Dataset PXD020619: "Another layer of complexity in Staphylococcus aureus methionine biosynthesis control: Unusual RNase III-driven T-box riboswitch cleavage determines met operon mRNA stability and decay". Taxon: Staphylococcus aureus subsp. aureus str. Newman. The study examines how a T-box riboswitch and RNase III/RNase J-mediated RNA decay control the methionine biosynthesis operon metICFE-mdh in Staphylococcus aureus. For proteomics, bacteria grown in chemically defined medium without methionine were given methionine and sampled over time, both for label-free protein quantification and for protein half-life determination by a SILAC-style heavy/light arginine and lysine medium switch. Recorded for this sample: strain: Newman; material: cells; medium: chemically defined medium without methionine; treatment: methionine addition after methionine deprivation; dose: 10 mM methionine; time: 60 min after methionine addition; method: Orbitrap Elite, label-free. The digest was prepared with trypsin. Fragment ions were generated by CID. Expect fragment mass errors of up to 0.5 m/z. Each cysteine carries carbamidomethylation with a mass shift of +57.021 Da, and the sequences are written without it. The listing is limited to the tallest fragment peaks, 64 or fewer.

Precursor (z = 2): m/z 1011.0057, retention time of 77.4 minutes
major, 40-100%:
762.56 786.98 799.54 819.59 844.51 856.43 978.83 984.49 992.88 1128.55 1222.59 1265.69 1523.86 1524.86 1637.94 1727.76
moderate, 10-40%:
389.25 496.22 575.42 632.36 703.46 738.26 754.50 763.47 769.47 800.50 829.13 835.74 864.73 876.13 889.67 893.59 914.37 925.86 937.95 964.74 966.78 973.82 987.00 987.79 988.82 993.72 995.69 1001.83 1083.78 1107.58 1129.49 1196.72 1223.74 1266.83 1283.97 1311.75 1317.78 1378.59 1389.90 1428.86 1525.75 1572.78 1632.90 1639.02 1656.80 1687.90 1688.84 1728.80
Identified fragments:
389.25	y3
575.42	y5
632.36	y6
762.56	y14^2
769.47	y7
819.59	y15^2
856.43	y8
876.13	y16^2
925.86	y17^2
973.82	y18-H2O^2
984.49	y9
1001.83	p-H2O^2
1083.78	y10
1196.72	y11
1311.75	y12
1389.90	b13
1428.86	b14-H2O
1523.86	y14
1524.86	y14 isotope
1632.90	b16
1637.94	y15
1639.02	y15 isotope
Proposed peptide: GNVINPDDIVQSHGADTLR
Confidence in the match: firm
PTMs: none; Backbone bonds with an ion: 13 of 18; Taxon: Staphylococcus aureus; Order taken from the database: G1-N2, P6-D7, A15-D16, T17-R19